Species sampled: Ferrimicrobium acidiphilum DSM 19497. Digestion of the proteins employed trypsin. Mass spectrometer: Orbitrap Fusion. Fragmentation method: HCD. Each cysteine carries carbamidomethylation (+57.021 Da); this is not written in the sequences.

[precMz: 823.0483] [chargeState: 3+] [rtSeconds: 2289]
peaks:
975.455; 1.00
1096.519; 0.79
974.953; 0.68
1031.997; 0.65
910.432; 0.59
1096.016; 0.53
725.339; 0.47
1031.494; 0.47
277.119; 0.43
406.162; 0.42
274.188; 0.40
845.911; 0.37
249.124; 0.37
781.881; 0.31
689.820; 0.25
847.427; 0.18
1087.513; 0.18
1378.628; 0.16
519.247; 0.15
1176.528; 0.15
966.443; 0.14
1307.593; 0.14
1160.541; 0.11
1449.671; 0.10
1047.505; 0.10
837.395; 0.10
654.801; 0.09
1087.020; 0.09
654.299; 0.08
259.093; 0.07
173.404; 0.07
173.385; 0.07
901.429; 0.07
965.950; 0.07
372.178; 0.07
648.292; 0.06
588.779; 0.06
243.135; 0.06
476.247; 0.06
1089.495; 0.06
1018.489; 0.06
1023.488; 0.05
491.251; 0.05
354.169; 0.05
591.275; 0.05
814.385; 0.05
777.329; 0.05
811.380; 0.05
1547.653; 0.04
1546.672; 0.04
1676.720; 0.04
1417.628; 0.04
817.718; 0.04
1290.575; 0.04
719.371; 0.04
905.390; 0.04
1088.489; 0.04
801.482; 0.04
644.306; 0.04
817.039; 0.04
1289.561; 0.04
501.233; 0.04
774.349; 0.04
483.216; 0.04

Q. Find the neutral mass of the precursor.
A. First m/z − 1.00728, then × 3: 2466.123 Da.

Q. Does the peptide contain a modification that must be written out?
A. Yes (deamidation on Q2).

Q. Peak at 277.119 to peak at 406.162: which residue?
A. Gap: 129.043 | Match: glutamate (E) | Residue mass: 129.043

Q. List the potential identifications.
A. FQ(deam)ELEEQLAAMEAEGAKDSDVR
How sure: very high

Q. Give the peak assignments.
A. 243.135 internal EL; 249.124 a2+; 259.093 internal Q(deam)E; 274.188 y2+; 277.119 b2+; 354.169 internal Q(deam)EL-H2O; 372.178 internal Q(deam)EL; 406.162 b3+; 476.247 y4+; 491.251 a4+; 501.233 b4-H2O+; 519.247 b4+; 588.779 y11++; 591.275 y5+; 648.292 b5+; 654.299 y12++; 654.801 y12++ 13C; 689.820 y13++; 719.371 y6+; 725.339 y14++; 777.329 b6+; 781.881 y15++; 817.039 parent-H2O+++; 837.395 y16-NH3++; 845.911 y16++; 847.427 y8+; 901.429 y17-H2O++; 905.390 b7+; 910.432 y17++; 965.950 y18-H2O++; 966.443 y18-NH3++; 974.953 y18++; 975.455 y18++ 13C; 1031.494 y19++; 1031.997 y19++ 13C; 1047.505 y10+; 1087.020 y20-H2O++; 1087.513 y20-NH3++; 1096.016 y20++; 1096.519 y20++ 13C; 1160.541 b10+; 1290.575 y12-NH3+; 1307.593 y12+; 1378.628 y13+; 1449.671 y14+

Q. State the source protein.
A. DNA-directed RNA polymerase subunit beta' (rpoC, A0A0D8FX28), residues 181 to 202.